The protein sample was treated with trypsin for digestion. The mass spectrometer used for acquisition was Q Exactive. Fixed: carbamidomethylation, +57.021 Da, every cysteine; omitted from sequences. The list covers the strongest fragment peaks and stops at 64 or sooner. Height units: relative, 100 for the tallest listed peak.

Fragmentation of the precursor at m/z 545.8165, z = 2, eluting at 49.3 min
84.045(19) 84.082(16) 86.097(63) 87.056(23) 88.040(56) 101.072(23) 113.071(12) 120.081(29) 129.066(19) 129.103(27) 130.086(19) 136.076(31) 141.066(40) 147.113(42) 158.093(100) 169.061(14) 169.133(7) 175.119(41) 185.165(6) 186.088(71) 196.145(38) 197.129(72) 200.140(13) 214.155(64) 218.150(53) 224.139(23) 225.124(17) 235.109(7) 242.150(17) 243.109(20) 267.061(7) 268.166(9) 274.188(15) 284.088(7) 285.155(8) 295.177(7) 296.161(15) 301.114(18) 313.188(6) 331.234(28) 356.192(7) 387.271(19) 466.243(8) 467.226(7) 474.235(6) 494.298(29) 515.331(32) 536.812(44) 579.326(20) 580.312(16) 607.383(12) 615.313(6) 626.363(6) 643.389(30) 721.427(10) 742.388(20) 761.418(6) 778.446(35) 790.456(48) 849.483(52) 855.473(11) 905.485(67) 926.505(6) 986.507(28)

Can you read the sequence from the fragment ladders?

Since the precursor at m/z 545.8165 has charge 2+, its neutral mass is 1089.618 Da.

y ions, from the C-terminus, starting at water plus a proton (19.018):
y1 147.113: +128.095 = K
y2 218.150: +71.037 = A
y3 331.234: +113.084 = L/I
y4 494.298: +163.064 = Y
y5 607.383: +113.085 = L/I
y6 721.427: +114.044 = N
y7 778.446: +57.019 = G
y8 849.483: +71.037 = A
Interval from the last y ion to the full peptide (MH+): 241.14 = possibly L/I + Q

b series | from N-terminus | start H+ (1.007):
b2 242.150: +241.143 = possibly L/I + Q
b3 313.188: +71.038 = A

Sequence with mass gaps: [gap 241.143]AGNLYLAK. I and L are not distinguished.

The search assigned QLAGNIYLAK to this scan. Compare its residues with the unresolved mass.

- QL: calculated 241.143, observed 241.143
Its calculated mass is 1089.618 Da, and the precursor gives 1089.618.

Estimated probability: 99%
Peak annotations:
214.155	a2
86.097	imm(L/I)
218.150	y2
849.483	y8
536.812	prec-H2O++
147.113	y1
778.446	y7
136.076	imm(Y)
494.298	y4
331.234	y3
129.103	y1-H2O
87.056	imm(N)
224.139	b2-H2O
101.072	a1
579.326	b6-H2O
243.109	int AGN
742.388	b7-H2O
84.045	imm(Q-NH3)
129.066	int AG
130.086	y1-NH3
242.150	b2
225.124	b2-NH3
84.082	imm(K-NH3)
580.312	b6-NH3
296.161	b3-NH3
200.140	y2-H2O
607.383	y5
855.473	b8-H2O
721.427	y6
466.243	b5-H2O
285.155	int GNI
467.226	b5-NH3
356.192	int LAGN
295.177	b3-H2O
313.188	b3
926.505	b9-H2O
761.418	y7-NH3
Probably mixed in: NADFQQLVR (2+), giving y1 175.119, b2 186.088, y2 274.188, b3 301.114, y3 387.271, y4 515.331, y5 643.389, y6 790.456, y7 905.485